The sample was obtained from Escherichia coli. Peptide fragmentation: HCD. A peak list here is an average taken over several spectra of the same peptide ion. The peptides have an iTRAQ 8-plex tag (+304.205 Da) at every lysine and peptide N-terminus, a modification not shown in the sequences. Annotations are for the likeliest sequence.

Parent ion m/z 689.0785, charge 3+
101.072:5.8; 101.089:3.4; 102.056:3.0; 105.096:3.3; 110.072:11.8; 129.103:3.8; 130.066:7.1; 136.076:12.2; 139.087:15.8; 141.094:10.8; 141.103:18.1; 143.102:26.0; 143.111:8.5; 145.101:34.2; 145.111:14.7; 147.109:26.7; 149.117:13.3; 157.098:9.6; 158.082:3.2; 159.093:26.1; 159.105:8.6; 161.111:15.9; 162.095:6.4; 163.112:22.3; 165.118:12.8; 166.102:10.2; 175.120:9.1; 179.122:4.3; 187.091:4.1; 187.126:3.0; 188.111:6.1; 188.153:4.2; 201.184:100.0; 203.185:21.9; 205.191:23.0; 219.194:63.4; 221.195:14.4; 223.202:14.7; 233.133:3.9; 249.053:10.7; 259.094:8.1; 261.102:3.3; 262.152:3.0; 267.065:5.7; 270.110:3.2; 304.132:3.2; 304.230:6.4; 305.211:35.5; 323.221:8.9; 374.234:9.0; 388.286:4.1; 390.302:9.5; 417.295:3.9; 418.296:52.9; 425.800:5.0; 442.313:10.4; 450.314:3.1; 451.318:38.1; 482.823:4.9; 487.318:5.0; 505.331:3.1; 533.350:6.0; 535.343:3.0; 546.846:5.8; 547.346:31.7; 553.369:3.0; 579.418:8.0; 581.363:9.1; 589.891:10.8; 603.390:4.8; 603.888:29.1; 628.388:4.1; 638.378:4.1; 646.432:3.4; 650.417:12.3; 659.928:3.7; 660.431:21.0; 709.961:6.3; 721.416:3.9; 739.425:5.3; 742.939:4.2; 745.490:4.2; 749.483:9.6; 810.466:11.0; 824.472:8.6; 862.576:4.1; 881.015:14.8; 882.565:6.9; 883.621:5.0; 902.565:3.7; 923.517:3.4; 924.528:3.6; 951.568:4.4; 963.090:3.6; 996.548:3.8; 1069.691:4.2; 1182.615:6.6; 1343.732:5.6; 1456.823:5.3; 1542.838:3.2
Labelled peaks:
m/z 451.318: y1+ +K
m/z 883.621: y2+ +K
m/z 442.313: y2++
m/z 1069.691: y4+ +AD
m/z 535.343: y4++
m/z 628.388: y5++ +W
m/z 742.939: y8++ +GTA
m/z 824.472: y9++ +Y
m/z 418.296: b1+ +I
m/z 581.363: b2+ +Y
m/z 638.378: b3+ +G
m/z 739.425: b4+ +T
m/z 810.466: b5+ +A
m/z 996.548: b6+ +W
m/z 1182.615: b8+ +AD
m/z 721.416: b4-H2O+
m/z 390.302: a1+
m/z 553.369: a2+
m/z 136.076: imm. Y
m/z 159.093: imm. W
m/z 305.211: cleaved tag
Call: IYGTAWADKK
Confidence: secure
Elemental formula: C75[13C]21H153N22[15N]3O24 | Calculated mass: 2064.2136 Da | Matched intensity: 23% | Bond coverage: 8 of 9 | Protein match: Threonine--tRNA ligase (thrS, P0A8M3) | Location: 218-227